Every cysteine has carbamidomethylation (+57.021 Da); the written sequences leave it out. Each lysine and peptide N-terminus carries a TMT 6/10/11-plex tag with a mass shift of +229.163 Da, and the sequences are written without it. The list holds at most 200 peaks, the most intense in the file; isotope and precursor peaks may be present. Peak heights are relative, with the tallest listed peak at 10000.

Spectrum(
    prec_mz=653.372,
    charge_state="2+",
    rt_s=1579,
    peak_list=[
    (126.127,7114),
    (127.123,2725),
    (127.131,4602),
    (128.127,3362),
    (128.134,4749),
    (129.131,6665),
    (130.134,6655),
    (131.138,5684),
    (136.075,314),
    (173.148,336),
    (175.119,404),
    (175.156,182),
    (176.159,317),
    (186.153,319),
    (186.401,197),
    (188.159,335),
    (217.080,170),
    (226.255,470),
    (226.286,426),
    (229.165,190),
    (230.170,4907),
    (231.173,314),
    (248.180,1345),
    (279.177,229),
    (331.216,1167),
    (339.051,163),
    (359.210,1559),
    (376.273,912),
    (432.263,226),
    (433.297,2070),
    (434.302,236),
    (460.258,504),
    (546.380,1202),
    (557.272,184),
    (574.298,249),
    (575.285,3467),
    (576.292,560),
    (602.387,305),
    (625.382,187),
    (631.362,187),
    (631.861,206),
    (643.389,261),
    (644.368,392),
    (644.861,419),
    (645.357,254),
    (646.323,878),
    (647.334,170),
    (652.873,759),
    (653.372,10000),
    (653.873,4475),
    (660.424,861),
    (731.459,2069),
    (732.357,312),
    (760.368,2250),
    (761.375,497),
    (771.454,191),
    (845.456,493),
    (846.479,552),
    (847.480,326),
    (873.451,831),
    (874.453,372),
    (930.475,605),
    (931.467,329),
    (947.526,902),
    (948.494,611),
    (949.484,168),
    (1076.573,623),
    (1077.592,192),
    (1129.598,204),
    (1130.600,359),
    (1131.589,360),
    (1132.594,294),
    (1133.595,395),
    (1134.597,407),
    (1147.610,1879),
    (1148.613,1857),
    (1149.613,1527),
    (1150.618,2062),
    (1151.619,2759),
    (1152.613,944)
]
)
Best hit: ETDANLGK
Posterior probability: 99%
Mods: only the fixed ones | Elemental formula: C50[13C]8H98N12[15N]2O19 | Calculated monoisotopic mass: 1304.7342 Da | Matched intensity: 79% | Backbone bonds with an ion: 7 of 7 | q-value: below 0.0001 | From protein: Vesicle transport through interaction with t-SNAREs homolog 1A (VTI1A, Q96AJ9) | Stretches of unproven order: none
Matched peaks: 126.127 = reporter, 127.123 = reporter, 127.131 = reporter, 128.127 = reporter, 128.134 = reporter, 129.131 = reporter, 130.134 = reporter, 131.138 = reporter, 217.080 = int TD, 230.170 = tag ion, 231.173 = tag ion isotope, 331.216 = a1, 359.210 = b1, 376.273 = y1, 432.263 = a2, 433.297 = y2, 434.302 = y2 isotope, 460.258 = b2, 546.380 = y3, 557.272 = b3-H2O, 575.285 = b3, 576.292 = b3 isotope, 643.389 = y4-NH3, 644.368 = prec-H2O(2+), 644.861 = prec-NH3(2+), 645.357 = prec-NH3(2+) isotope, 646.323 = b4, 653.372 = prec(2+), 653.873 = prec(2+) isotope, 660.424 = y4, 731.459 = y5, 760.368 = b5, 761.375 = b5 isotope, 845.456 = a6, 846.479 = y6, 847.480 = y6 isotope, 873.451 = b6, 874.453 = b6 isotope, 930.475 = b7, 947.526 = y7

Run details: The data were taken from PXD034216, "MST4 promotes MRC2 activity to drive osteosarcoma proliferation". Material from Homo sapiens was analysed. Experimental condition: strain: SaOS-2; material: osteosarcoma cells; tmt mix: MST4 overexpression and empty vector control, three replicates each. Proteins were proteolysed with trypsin. The measurements used Orbitrap Fusion as the mass spectrometer and HCD for fragmentation.